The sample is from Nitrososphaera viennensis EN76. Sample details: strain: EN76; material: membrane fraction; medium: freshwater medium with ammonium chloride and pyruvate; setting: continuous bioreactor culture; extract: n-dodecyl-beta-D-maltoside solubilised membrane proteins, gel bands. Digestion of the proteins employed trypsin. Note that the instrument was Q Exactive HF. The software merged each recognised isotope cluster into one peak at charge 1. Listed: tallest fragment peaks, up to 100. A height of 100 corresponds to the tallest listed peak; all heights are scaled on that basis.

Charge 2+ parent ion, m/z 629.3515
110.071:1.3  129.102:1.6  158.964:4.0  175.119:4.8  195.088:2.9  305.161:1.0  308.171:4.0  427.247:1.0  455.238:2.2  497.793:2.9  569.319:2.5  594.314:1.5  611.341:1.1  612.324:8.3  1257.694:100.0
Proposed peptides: unassigned
Observed mass: 1256.688 Da